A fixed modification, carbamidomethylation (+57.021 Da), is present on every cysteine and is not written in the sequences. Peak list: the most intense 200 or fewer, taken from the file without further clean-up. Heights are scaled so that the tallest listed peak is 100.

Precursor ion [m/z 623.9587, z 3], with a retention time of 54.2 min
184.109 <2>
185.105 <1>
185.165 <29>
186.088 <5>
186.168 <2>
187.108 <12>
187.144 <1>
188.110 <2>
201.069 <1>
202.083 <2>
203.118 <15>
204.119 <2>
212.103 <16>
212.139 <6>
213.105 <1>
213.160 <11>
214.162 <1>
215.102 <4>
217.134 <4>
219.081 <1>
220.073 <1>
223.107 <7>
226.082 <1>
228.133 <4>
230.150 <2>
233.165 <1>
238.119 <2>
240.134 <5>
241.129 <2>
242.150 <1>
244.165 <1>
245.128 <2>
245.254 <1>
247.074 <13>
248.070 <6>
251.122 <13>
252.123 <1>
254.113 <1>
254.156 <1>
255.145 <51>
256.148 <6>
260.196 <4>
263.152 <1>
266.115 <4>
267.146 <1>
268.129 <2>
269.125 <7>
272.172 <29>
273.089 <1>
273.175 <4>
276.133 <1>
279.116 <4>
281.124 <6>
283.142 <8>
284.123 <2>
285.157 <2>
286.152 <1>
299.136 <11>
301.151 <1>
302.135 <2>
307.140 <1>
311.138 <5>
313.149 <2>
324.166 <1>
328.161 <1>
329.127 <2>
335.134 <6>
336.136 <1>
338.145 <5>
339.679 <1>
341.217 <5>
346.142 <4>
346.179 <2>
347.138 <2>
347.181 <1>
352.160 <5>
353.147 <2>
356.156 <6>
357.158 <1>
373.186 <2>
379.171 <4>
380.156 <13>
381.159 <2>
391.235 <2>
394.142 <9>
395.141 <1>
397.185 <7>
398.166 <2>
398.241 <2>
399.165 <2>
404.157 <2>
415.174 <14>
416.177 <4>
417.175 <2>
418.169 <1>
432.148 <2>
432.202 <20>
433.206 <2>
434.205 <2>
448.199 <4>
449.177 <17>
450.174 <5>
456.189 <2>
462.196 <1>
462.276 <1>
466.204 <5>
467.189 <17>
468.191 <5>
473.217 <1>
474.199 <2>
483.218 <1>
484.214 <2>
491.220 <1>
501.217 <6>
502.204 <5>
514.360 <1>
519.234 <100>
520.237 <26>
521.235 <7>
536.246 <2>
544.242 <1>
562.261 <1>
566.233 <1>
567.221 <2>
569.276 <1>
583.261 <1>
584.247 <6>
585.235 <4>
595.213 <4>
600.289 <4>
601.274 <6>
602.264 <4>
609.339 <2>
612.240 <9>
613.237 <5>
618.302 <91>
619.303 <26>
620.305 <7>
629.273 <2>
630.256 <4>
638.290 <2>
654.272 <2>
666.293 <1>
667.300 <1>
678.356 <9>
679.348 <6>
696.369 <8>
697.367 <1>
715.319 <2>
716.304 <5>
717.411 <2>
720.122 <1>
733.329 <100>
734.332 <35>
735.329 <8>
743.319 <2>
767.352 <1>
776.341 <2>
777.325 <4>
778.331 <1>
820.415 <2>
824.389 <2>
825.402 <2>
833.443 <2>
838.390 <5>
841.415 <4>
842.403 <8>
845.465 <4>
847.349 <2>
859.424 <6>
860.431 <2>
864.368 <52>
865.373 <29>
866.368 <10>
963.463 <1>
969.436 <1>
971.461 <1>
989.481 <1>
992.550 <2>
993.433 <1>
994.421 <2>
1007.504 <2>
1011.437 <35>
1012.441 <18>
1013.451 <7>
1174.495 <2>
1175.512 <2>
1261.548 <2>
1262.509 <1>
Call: LVQGPNSYFMDVSCPR (confidence 0.99)
Mods: only the fixed ones
Molecular formula: C81H124N22O25S2
Cleavages seen: 12 of 15
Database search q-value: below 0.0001
Protein match: 40S ribosomal protein S27-1 (LMXM_36_3750, E9ATF7)
Position in protein: 25-40
Neutral mass: 1868.854 Da
Stretches of unproven order: L1-V2, P5-N6, P15-R16
Identified fragments: 733.329: y(6) | 519.234: y(4) | 618.302: y(5) | 864.368: y(7) | 255.145: y(2)-NH3 | 734.332: y(6) 13C | 1011.437: y(8) | 865.373: y(7) 13C | 185.165: a(2) | 272.172: y(2) | 619.303: y(5) 13C | 520.237: y(4) 13C | 432.202: y(3) | 1012.441: y(8) 13C | 212.103: internal PN | 415.174: y(3)-NH3 | 251.122: internal FM-CO | 247.074: internal MD | 187.108: internal VS | 299.136: internal PNS | 213.160: b(2) | 866.368: y(7) 13C2 | 678.356: b(7)-H2O | 394.142: internal FMD | 735.329: y(6) 13C2 | 696.369: b(7) | 283.142: internal QGP | 842.403: b(8)-NH3 | 521.235: y(4) 13C2 | 1013.451: y(8) 13C2 | 620.305: y(5) 13C2 | 397.185: internal QGPN | 269.125: internal GPN | 356.156: internal GPNS | 859.424: b(8) | 256.148: y(2)-NH3 13C | 281.124: internal PNS-H2O | 601.274: y(5)-NH3 | 248.070: internal SC | 716.304: y(6)-NH3 | 502.204: y(4)-NH3 | 341.217: b(3) | 311.138: internal YF | 279.116: internal FM | 416.177: y(3)-NH3 13C | 841.415: b(8)-H2O | 215.102: internal DV | 346.142: internal MDV | 273.175: y(2) 13C | 228.133: internal VQ | 600.289: y(5)-H2O | 609.339: b(6) | 398.241: b(4) | 1174.495: y(9) | 847.349: y(7)-NH3 | 433.206: y(3) 13C | 329.127: internal VSC-H2O | 860.431: b(8) 13C | 184.109: internal PN-CO | 284.123: internal DVS-H2O | 715.319: y(6)-H2O | 202.083: internal NS | 302.135: internal DVS | 186.168: a(2) 13C | 347.138: internal VSC | 188.110: internal VS 13C | 395.141: internal FMD 13C | 993.433: y(8)-H2O | 697.367: b(7) 13C | 989.481: b(9)-NH3 | 219.081: internal MD-CO | 214.162: b(2) 13C | 357.158: internal GPNS 13C | 252.123: internal FM-CO 13C | 462.196: internal PNSY | 213.105: internal PN 13C | 220.073: internal SC-CO
Looks chimeric with: QGVEEELAMLK/2 at m/z 623.82, with 186.088: b(2) | 260.196: y(2) | 285.157: b(3) | 391.235: y(3) | 462.276: y(4) | 833.443: y(7)

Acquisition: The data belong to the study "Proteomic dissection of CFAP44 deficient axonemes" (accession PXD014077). Organism(s): Leishmania mexicana MHOM/GT/2001/U1103. The enzyme used for digestion was trypsin. Tandem mass spectra were obtained on Q Exactive by means of HCD fragmentation.